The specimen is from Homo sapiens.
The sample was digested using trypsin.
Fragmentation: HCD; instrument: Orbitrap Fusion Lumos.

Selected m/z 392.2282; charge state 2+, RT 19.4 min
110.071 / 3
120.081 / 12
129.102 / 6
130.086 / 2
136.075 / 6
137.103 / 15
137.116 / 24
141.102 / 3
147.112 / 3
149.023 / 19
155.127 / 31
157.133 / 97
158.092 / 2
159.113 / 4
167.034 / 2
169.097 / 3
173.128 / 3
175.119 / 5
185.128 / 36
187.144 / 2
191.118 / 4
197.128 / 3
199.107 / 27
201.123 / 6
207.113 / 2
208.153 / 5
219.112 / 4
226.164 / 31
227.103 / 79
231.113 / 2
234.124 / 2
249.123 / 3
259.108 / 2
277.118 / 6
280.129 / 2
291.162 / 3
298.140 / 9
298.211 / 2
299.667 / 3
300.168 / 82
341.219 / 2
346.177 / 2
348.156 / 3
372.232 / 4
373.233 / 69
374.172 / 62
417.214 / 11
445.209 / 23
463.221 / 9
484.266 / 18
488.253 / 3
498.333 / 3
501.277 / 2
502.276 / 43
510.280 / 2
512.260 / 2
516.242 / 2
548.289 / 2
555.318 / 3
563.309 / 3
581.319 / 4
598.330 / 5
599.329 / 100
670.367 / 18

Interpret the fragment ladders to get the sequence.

Charge 2+ and m/z 392.2282 put the neutral mass of the precursor at 782.442 Da.

y series, read from the C-terminus, starting from water plus a proton (19.018):
y1 155.127: +136.109 = K(+8.01)
y2 226.164: +71.037 = A
y3 373.233: +147.069 = F
y4 502.276: +129.043 = E
y5 599.329: +97.053 = P
y6 670.367: +71.038 = A
Last y ion to whole peptide (MH+): 113.08 = L/I

The sequence assigned to this spectrum is LAPEFAK[Label:13C(6)15N(2)], and its computed mass is 782.442 Da. Telling L from I takes more than these masses.

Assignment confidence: very high, 99%
Identified fragments: 155.127 [y1]; 226.164 [y2]; 373.233 [y3]; 502.276 [y4]; 599.329 [y5]; 300.168 [y5(2+)]; 670.367 [y6]; 185.128 [b2]; 137.116 [y1-H2O]; 208.153 [y2-H2O]; 484.266 [y4-H2O]; 581.319 [y5-H2O]; 291.162 [y5-H2O(2+)]; 157.133 [a2]; 141.102 [internal AP-CO]; 169.097 [internal AP]; 191.118 [internal FA-CO]; 199.107 [internal PE-CO]; 219.112 [internal FA]; 227.103 [internal PE]; 249.123 [internal EF-CO]; 259.108 [internal EF-H2O]; 277.118 [internal EF]; 280.129 [internal APE-H2O]; 298.140 [internal APE]; 348.156 [internal EFA]; 374.172 [internal PEF]; 445.209 [internal APEF]; 120.081 [immonium F]